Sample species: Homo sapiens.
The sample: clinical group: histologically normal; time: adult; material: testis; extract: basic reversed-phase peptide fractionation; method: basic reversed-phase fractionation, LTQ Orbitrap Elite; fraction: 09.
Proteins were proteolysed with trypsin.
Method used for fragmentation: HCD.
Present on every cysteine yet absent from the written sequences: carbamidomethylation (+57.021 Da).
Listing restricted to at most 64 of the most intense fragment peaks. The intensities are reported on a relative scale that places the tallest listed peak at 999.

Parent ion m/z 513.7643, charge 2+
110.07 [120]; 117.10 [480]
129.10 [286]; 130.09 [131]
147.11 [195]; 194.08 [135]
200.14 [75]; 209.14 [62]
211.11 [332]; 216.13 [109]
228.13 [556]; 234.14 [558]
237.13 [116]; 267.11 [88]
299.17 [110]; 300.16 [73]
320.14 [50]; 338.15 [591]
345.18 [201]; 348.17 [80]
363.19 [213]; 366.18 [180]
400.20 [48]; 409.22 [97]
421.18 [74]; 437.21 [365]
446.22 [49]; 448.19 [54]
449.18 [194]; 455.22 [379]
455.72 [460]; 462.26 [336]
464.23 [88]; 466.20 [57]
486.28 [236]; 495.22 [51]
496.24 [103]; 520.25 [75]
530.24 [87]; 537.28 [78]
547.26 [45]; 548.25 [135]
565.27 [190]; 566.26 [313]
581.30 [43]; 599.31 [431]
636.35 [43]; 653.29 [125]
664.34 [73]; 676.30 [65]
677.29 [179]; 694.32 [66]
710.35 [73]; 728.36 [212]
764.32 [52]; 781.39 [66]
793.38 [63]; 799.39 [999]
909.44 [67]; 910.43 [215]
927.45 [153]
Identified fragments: 147.11 is y1 +K, 234.14 is y2 +S, 363.19 is y3 +E, 462.26 is y4 +V, 599.31 is y5 +H, 300.16 is y5 2+, 728.36 is y6 +E, 799.39 is y7 +A, 400.20 is y7 2+, 927.45 is y8 +Q, 464.23 is y8 2+, 228.13 is b2 +VQ, 299.17 is b3 +A, 565.27 is b5 +EH, 664.34 is b6 +V, 793.38 is b7 +E, 129.10 is y1-H2O, 130.09 is y1-NH3, 216.13 is y2-H2O, 345.18 is y3-H2O, 581.30 is y5-H2O, 710.35 is y6-H2O, 909.44 is y8-H2O, 910.43 is y8-NH3, 455.22 is y8-H2O 2+, 455.72 is y8-NH3 2+, 211.11 is b2-NH3, 547.26 is b5-H2O, 548.25 is b5-NH3, 200.14 is a2, 537.28 is a5, 636.35 is a6, 209.14 is int(HV-CO), 237.13 is int(HV), 267.11 is int(EH), 320.14 is int(AEH-H2O), 338.15 is int(AEH), 348.17 is int(EHV-H2O), 366.18 is int(EHV), 437.21 is int(AEHV), 466.20 is int(QAEH), 495.22 is int(EHVE), 110.07 is imm. H
Likeliest peptide: VQAEHVESK [very high]
Monoisotopic mass: 1025.5142 Da
Mass error: -0.1 ppm
Matched intensity: 78%
Protein: T-complex protein 1 subunit zeta-2 (CCT6B, Q92526)
Location: 466-474